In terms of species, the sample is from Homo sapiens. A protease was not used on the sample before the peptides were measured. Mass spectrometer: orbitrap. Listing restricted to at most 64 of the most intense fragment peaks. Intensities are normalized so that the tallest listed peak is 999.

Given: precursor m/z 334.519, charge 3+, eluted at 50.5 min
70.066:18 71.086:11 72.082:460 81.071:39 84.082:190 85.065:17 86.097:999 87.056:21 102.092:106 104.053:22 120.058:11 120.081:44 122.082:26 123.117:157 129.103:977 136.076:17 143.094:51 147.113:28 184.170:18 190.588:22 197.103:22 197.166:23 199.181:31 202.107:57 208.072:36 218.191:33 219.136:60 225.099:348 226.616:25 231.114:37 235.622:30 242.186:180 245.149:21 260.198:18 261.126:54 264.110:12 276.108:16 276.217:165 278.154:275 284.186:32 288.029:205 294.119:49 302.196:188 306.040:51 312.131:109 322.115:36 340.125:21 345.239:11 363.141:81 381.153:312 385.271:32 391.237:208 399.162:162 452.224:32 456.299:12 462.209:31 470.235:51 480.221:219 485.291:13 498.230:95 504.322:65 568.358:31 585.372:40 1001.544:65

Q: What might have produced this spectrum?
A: SHSSVILKM
Probability correct: 0.99

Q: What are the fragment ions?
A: 72.082 is imm V, 84.082 is imm K-NH3, 86.097 is imm L/I, 104.053 is imm M, 197.103 is a2, 225.099 is b2, 242.186 is int LK, 261.126 is y2-NH3, 278.154 is y2, 294.119 is b3-H2O, 302.196 is y5 2+, 312.131 is b3, 381.153 is b4-H2O, 391.237 is y3, 399.162 is b4, 470.235 is a5, 480.221 is b5-H2O, 498.230 is b5, 504.322 is y4, 1001.544 is precursor

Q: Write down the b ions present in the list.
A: b2, b3, b4 and b5.

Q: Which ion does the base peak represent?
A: m/z 86.097 is labelled imm L/I, which refers to the immonium ion of leucine or isoleucine.